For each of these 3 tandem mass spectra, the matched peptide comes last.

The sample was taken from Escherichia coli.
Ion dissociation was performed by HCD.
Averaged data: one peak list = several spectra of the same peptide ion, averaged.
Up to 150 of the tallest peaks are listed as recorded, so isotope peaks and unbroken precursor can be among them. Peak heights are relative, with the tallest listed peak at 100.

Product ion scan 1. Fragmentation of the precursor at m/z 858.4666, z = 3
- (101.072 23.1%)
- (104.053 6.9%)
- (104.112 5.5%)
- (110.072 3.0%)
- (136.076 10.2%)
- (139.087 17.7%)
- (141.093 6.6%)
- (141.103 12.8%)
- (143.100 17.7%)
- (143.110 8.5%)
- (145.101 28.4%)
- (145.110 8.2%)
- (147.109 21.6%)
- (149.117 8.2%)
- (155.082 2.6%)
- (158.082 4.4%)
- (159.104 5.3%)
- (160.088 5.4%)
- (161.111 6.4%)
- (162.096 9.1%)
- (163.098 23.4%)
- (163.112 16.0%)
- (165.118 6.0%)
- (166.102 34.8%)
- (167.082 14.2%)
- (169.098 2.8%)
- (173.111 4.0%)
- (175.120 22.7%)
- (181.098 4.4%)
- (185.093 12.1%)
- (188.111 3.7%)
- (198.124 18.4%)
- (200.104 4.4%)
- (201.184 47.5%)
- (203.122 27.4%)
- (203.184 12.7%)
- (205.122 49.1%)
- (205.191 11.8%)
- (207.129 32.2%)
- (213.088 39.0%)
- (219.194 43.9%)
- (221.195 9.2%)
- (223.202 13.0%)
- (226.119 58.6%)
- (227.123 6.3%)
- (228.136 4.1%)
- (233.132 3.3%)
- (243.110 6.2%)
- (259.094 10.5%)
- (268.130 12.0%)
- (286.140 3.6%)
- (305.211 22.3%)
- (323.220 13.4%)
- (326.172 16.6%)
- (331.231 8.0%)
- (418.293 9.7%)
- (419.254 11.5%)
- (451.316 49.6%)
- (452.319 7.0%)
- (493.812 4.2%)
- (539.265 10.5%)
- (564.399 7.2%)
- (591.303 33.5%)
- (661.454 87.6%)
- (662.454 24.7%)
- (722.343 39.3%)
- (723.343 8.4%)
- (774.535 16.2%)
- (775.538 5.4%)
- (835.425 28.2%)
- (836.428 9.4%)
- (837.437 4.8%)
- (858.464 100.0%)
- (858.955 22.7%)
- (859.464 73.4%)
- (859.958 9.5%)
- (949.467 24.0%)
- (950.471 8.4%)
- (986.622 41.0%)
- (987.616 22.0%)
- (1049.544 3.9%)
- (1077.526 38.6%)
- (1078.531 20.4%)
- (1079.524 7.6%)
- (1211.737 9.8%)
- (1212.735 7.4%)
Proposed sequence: (itraq8)-NGDMLNQPSTPQPDIPLK(itraq8) (0.99)
Order taken from the database: P8-T10, P11-Q12, P13-D14
Matched peaks: 101.07 (imm. Q), 104.05 (imm. M), 268.13 (internal PST-H2O), 286.14 (internal PST), 305.21 (cleaved tag), 326.17 (internal PDI), 331.23 (y3++), 419.25 (b1), 451.32 (y1), 452.32 (y1 isotope), 493.81 (y6++), 564.40 (y2), 591.30 (b3), 661.45 (y3), 662.45 (y3 isotope), 722.34 (b4), 723.34 (b4 isotope), 774.54 (y4), 775.54 (y4 isotope), 835.43 (b5), 836.43 (b5 isotope), 837.44 (b5 2nd isotope), 858.46 (prec+++), 949.47 (b6), 950.47 (b6 isotope), 986.62 (y6), 987.62 (y6 isotope), 1049.54 (y16++), 1077.53 (b7), 1078.53 (b7 isotope), 1079.52 (b7 2nd isotope), 1211.74 (y8), 1212.74 (y8 isotope)

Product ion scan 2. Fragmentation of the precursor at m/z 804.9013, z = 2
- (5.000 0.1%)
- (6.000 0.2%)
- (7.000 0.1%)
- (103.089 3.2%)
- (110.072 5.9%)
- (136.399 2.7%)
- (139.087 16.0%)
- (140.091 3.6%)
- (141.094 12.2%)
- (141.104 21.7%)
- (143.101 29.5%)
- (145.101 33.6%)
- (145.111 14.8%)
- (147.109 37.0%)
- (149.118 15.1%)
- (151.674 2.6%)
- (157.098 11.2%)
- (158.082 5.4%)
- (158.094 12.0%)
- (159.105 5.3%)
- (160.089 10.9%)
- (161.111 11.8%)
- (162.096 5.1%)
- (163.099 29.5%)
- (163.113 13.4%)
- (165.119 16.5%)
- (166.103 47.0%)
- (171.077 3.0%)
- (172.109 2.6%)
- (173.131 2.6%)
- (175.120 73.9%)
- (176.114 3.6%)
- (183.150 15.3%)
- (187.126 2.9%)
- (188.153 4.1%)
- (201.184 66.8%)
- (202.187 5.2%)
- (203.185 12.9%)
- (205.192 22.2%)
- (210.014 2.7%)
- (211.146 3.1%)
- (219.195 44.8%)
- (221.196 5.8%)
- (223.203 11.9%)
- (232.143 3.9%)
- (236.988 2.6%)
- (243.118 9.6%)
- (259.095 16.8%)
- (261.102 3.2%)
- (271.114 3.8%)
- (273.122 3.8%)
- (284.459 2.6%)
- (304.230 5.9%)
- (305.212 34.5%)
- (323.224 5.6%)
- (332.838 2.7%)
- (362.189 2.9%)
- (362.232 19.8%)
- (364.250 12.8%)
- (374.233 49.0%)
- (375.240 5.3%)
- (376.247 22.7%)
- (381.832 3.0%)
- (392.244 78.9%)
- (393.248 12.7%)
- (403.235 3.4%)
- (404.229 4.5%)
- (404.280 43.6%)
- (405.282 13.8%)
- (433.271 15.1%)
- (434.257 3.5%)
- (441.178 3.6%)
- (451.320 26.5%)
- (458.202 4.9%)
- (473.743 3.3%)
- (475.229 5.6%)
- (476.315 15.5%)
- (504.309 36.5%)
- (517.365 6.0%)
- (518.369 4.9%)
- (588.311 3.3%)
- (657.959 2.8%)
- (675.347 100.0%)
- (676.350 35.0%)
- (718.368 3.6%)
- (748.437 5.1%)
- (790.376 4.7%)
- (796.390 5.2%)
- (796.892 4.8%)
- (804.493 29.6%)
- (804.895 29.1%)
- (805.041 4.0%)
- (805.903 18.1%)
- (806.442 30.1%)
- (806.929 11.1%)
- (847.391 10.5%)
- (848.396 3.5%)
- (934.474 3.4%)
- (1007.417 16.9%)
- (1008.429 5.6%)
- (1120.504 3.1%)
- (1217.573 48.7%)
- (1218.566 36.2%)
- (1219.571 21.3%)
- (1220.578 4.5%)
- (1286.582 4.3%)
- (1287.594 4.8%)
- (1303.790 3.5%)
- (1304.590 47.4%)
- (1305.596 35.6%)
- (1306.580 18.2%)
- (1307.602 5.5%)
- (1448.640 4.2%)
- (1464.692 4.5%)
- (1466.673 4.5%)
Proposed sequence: (itraq8)-SPIC(cam)GN(deam)SIGQDR (0.99)
Order taken from the database: G9-D11
Matched peaks: 158.09 (y1-NH3), 175.12 (y1), 273.12 (y2-NH3), 305.21 (cleaved tag), 364.25 (a1), 392.24 (b1), 393.25 (b1 isotope), 458.20 (y4-NH3), 475.23 (y4), 588.31 (y5), 675.35 (y6), 676.35 (y6 isotope), 790.38 (y7), 796.39 (prec-NH3++), 796.89 (prec-NH3++ isotope), 804.90 (prec++), 847.39 (y8), 848.40 (y8 isotope), 934.47 (b6), 1007.42 (y9), 1008.43 (y9 isotope), 1120.50 (y10), 1217.57 (y11), 1218.57 (y11 isotope), 1219.57 (y11 2nd isotope), 1220.58 (y11 3rd isotope)

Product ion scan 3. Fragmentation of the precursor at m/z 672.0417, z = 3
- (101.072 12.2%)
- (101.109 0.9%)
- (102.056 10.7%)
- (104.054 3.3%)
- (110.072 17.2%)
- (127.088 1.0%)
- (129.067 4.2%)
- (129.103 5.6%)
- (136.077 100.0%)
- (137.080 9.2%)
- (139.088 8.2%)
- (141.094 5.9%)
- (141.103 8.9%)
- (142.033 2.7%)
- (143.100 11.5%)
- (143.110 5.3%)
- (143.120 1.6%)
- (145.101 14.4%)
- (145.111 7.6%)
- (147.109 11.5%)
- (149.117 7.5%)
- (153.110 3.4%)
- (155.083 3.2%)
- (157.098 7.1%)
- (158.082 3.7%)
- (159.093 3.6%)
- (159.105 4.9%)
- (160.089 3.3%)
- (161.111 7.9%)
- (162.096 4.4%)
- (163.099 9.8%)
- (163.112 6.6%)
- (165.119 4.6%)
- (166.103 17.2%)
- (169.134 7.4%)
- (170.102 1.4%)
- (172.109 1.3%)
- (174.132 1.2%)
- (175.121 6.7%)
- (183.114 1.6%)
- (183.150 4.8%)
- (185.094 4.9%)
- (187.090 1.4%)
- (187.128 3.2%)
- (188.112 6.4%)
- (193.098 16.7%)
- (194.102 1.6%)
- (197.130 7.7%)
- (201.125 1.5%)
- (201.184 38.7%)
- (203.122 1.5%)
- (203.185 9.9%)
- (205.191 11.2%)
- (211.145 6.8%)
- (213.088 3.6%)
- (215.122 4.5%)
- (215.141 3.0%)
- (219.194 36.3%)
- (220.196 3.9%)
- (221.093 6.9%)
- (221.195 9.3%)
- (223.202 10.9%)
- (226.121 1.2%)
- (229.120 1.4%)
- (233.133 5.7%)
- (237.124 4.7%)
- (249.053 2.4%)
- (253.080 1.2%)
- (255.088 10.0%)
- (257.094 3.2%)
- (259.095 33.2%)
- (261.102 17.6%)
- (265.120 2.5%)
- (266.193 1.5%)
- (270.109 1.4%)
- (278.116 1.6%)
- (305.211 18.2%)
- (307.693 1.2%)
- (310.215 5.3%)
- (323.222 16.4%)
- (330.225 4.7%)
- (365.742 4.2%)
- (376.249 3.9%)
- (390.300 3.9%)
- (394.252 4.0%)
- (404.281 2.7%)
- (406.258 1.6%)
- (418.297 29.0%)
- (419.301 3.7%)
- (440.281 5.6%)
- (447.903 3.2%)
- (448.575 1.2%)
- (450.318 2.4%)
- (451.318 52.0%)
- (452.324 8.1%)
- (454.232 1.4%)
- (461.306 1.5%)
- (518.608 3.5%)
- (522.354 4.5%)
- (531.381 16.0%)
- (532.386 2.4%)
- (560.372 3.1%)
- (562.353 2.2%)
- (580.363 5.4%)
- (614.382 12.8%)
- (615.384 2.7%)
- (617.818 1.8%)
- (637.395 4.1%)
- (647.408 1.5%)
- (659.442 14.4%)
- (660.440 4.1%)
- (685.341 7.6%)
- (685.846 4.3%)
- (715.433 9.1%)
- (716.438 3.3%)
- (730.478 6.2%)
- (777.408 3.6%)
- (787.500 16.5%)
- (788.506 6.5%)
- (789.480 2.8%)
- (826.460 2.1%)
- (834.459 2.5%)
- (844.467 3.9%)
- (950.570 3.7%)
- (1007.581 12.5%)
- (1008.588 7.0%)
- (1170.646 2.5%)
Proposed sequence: (itraq8)-LLQAGYGYETYK(itraq8) (0.99)
Order taken from the database: none
Matched peaks: 101.07 (imm. Q), 102.06 (imm. E), 136.08 (imm. Y), 137.08 (imm. Y isotope), 278.12 (internal GYG), 305.21 (cleaved tag), 307.69 (y2++), 390.30 (a1), 418.30 (b1), 419.30 (b1 isotope), 451.32 (y1), 452.32 (y1 isotope), 531.38 (b2), 532.39 (b2 isotope), 614.38 (y2), 615.38 (y2 isotope), 659.44 (b3), 660.44 (b3 isotope), 715.43 (y3), 716.44 (y3 isotope), 730.48 (b4), 787.50 (b5), 788.51 (b5 isotope), 826.46 (y4-H2O), 844.47 (y4), 950.57 (b6), 1007.58 (b7), 1008.59 (b7 isotope), 1170.65 (b8)